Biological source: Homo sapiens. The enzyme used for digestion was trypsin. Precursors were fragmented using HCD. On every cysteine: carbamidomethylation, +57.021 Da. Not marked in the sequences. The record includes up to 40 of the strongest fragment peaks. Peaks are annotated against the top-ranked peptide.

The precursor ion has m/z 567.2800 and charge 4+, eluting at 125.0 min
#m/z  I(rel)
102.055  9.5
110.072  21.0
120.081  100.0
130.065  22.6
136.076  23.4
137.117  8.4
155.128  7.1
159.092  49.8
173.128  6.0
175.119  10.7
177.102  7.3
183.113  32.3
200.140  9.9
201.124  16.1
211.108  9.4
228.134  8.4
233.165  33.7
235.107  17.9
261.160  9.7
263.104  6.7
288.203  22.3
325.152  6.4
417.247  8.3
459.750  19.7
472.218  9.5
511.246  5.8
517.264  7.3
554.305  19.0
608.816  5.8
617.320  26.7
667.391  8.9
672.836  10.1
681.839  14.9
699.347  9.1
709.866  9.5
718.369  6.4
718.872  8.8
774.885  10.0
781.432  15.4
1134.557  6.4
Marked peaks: 175.119 [y1+], 288.203 [y2+], 417.247 [y3+], 554.305 [y4+], 667.391 [y5+], 781.432 [y6+], 459.750 [y7++], 517.264 [y8++], 1134.557 [y9+], 617.320 [y10++], 681.839 [y11++], 774.885 [y12++], 228.134 [b2+], 672.836 [y11-H2O++], 211.108 [b2-NH3+], 325.152 [b3-H2O+], 472.218 [b4-H2O+], 699.347 [b6-H2O+], 200.140 [a2+], 173.128 [internal VT-CO], 183.113 [internal VT-H2O], 201.124 [internal VT], 233.165 [internal FL-CO], 235.107 [internal DF-CO], 261.160 [internal FL], 263.104 [internal DF], 102.055 [imm. E], 110.072 [imm. H], 120.081 [imm. F], 159.092 [imm. W]
Interpretation: QVDFLNWEVTDHNLHELR picked at isotope +1
Certainty: likely
Alternative assignments: QVDFLN[Deamidated]WEVTDHNLHELR (long shot)
From protein: U3 small nucleolar ribonucleoprotein protein IMP3 (IMP3, Q9NV31); Organism: Homo sapiens; Measured neutral mass: 2265.091 Da (M+1 peak)